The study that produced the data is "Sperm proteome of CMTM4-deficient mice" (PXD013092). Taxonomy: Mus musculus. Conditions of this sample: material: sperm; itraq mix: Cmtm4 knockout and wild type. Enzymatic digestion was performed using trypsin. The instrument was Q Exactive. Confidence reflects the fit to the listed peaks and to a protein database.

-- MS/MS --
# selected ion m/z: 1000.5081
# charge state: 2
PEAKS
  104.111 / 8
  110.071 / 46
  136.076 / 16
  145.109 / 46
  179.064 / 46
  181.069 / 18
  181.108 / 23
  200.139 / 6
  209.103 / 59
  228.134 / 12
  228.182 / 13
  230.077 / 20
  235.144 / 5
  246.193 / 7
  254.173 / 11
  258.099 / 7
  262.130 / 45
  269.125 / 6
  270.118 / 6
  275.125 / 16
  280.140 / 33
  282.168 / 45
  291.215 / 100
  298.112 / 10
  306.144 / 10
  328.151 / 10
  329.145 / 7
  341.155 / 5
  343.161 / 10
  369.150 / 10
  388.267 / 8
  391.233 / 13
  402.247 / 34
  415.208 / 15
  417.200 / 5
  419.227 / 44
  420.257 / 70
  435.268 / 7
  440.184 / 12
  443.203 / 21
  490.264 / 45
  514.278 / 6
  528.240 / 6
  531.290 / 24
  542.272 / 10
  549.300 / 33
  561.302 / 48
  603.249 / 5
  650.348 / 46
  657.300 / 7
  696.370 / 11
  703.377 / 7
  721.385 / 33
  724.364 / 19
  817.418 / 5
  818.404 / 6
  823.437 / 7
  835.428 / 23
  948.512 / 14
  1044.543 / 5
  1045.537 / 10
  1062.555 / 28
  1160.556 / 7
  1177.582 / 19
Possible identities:
1. [iTRAQ4plex]-HHAAYVN[Deamidated]NLNATEEK[iTRAQ4plex] (98%)
Modified residues: an iTRAQ 4-plex tag on the N-terminus, deamidation on N7 and an iTRAQ 4-plex tag on K15 | Molecular formula: C81[13C]6H134N24[15N]2O28 | Theoretical neutral mass: 1999.0003 Da | Matched intensity: 78% | Source protein: Superoxide dismutase [Mn], mitochondrial (Sod2, P09671) | Taxon: Mus musculus | Measured neutral mass: 1999.002 Da | Order taken from the database: none
Annotated peaks: {"y1": 291.215, "y2": 420.257, "y3": 549.300, "y4": 650.348, "y5": 721.385, "y6": 835.428, "y7": 948.512, "y8": 1062.555, "y9": 1177.582, "b1": 282.168, "b2": 419.227, "b3": 490.264, "b4": 561.302, "b5": 724.364, "b6": 823.437, "y2-H2O": 402.247, "y3-H2O": 531.290, "y5-H2O": 703.377, "y6-H2O": 817.418, "y6-NH3": 818.404, "y8-H2O": 1044.543, "y8-NH3": 1045.537, "y9-NH3": 1160.556, "a1": 254.173, "a2": 391.233, "a5": 696.370, "internal-HA-CO": 181.108, "internal-NL-CO": 200.139, "internal-HA": 209.103, "internal-NL": 228.134, "internal-N[Deamidated]N": 230.077, "internal-HAA": 280.140, "internal-AAY": 306.144, "internal-VN[Deamidated]N": 329.145, "internal-N[Deamidated]NL": 343.161, "internal-HAAY": 443.203, "imm(H)": 110.071, "imm(Y)": 136.076, "intact tag": 145.109}